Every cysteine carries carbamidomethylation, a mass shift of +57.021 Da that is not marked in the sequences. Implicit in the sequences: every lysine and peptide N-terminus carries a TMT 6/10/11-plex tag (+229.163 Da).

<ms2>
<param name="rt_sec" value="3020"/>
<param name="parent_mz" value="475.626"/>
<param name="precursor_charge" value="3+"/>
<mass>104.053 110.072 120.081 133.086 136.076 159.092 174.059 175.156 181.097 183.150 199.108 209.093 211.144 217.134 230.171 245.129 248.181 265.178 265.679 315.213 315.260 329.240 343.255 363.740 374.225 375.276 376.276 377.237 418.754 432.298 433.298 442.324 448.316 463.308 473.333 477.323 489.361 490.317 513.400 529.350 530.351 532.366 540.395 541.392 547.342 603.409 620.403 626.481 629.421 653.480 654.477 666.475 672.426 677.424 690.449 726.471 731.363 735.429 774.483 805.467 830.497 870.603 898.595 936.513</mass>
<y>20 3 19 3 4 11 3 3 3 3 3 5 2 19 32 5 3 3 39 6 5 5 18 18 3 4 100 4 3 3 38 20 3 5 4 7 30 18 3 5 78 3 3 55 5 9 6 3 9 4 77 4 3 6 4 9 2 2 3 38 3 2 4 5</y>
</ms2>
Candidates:
  LFLSDMIK [secure, 99%]
Modified residues: only the fixed ones; Monoisotopic mass: 1423.8515 Da; Backbone bonds with an ion: 6 of 7; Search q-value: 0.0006; Protein match: Neurobeachin (Nbea, A0A8I6AP41); Protein's organism: Rattus norvegicus
Fragment ions:
  376.28 y1
  489.36 y2
  620.40 y3
  735.43 y4
  343.26 b1
  603.41 b3
  805.47 b5
  936.51 b6
  672.43 b4-H2O
  315.26 a1
  104.05 M immonium
  120.08 F immonium
  230.17 intact tag

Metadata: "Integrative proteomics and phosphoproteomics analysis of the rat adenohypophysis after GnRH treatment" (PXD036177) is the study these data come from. In terms of species, the sample is from Rattus norvegicus. The sample: material: adenohypophysis; multiplexed conditions: negative control and GnRH (gonadorelin) treated. Proteolytic enzyme: trypsin. Tandem mass spectra were obtained on Q Exactive HF by means of HCD fragmentation.